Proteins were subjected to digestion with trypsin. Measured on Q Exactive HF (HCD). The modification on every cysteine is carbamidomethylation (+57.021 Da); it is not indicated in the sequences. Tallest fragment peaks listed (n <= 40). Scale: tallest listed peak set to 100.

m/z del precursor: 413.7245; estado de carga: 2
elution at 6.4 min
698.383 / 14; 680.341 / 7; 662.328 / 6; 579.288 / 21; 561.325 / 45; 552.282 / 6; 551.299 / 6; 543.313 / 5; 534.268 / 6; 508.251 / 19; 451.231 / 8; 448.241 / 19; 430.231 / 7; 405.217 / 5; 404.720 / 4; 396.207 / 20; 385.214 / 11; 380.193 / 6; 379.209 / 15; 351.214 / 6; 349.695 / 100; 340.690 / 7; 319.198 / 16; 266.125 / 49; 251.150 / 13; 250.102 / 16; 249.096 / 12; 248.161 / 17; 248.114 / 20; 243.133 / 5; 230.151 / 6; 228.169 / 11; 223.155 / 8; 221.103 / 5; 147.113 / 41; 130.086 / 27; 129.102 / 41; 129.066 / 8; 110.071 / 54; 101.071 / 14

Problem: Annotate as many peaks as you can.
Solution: 147.113 y1 | 248.161 y2 | 319.198 y3 | 448.241 y4 | 561.325 y5 | 698.383 y6 | 349.695 y6^2+ | 385.214 y7^2+ | 129.066 b2 | 266.125 b3 | 379.209 b4 | 508.251 b5 | 579.288 b6 | 680.341 b7 | 129.102 y1-H2O | 130.086 y1-NH3 | 230.151 y2-H2O | 430.231 y4-H2O | 543.313 y5-H2O | 340.690 y6-H2O^2+ | 248.114 b3-H2O | 662.328 b7-H2O | 101.071 a2 | 351.214 a4 | 404.720 precursor-H2O^2+ | 223.155 int. HL-CO | 243.133 int. LE | 251.150 int. HL | 380.193 int. HLE | 451.231 int. AHLE | 110.071 Imm-H

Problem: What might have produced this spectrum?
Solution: GAHLEATK - 0.99

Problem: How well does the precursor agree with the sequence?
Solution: Using the theoretical m/z of 413.7245, one obtains an error of 0.0 ppm.